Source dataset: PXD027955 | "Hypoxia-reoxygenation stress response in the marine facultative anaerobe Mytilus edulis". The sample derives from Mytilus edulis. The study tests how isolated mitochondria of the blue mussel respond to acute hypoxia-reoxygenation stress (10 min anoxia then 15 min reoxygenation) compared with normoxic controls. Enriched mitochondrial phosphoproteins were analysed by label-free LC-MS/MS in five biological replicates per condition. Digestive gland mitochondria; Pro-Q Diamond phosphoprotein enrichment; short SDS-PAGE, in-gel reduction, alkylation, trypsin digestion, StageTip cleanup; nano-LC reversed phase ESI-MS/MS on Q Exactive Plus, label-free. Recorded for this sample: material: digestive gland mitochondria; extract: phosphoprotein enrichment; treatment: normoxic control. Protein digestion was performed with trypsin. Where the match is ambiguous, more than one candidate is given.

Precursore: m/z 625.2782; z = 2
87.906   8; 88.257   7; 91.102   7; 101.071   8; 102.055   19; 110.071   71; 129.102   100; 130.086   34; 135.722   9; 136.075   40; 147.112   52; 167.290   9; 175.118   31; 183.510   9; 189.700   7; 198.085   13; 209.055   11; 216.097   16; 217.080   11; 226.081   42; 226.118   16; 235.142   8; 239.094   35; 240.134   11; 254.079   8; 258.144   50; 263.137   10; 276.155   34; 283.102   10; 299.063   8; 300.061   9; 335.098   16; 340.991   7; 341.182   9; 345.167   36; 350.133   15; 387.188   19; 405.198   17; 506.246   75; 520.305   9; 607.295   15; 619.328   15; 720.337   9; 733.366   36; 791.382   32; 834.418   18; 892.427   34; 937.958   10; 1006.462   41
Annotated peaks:
147.112	y1
276.155	y2
405.198	y3
506.246	y4
619.328	y5
733.366	y6
834.418	y7
1006.462	y9
129.102	y1-18
130.086	y1-17
258.144	y2-18
387.188	y3-18
226.081	b2-18
283.102	b3-18
102.055	a1
216.097	a2
217.080	int. DT
Shortlist:
* ENGDTNLTEEK (99%)
Modifications: none
Elemental formula: C49H80N14O24
Error: -4.1 ppm
Explained intensity: 53%
Backbone bonds with an ion: 8 of 10
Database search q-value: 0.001
Protein: Kinesin light chain (MEDL_11661, A0A8S3QPN7)
Position in protein: 68-78
Protein's organism: Mytilus edulis
Observed mass: 1248.542 Da
Order not shown by the fragments: E1-N2, G3-D4